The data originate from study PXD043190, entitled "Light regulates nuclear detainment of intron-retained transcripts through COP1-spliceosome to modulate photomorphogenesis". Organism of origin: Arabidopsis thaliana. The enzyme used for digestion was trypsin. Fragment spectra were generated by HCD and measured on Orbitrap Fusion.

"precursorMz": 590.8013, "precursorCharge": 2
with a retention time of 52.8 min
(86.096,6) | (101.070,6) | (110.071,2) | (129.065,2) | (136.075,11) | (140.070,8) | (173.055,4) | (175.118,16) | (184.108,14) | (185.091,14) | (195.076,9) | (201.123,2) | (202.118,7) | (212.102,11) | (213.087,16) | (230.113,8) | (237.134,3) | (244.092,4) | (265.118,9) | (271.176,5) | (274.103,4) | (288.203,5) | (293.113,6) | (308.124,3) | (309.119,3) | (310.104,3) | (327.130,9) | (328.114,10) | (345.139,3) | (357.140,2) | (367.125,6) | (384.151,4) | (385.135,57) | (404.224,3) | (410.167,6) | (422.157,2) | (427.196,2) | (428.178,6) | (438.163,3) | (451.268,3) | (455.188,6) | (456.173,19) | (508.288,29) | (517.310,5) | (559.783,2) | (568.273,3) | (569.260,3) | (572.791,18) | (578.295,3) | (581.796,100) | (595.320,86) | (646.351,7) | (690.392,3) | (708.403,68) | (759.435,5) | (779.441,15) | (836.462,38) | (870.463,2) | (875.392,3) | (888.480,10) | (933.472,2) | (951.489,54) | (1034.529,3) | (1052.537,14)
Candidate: QTDGALSGYIR
Conf.: secure, 99%
Mods: none
Molecular formula: C50H81N15O18
Error: -0.3 ppm
Matched intensity: 81%
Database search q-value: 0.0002
Order not fixed by the main ion series: none
Peak assignments:
ion	m/z
immonium L/I	86.10
a(1)	101.07
internal GA	129.07
immonium Y	136.08
internal DG	173.06
y(1)	175.12
internal LS	201.12
a(2)	202.12
b(2)-18	212.10
b(2)-17	213.09
b(2)	230.11
internal DGA	244.09
y(2)-17	271.18
internal TDG	274.10
y(2)	288.20
internal SGY	308.12
b(3)-18	327.13
b(3)-17	328.11
b(3)	345.14
b(4)-18	384.15
b(4)-17	385.14
y(3)	451.27
b(5)-18	455.19
b(5)-17	456.17
y(4)	508.29
b(6)-18	568.27
b(6)-17	569.26
y(5)-17	578.30
precursor-18^2	581.80
y(5)	595.32
y(6)-18	690.39
y(6)	708.40
y(7)	779.44
y(8)	836.46
b(9)-18	875.39
y(9)-18	933.47
y(9)	951.49
y(10)-18	1034.53
y(10)	1052.54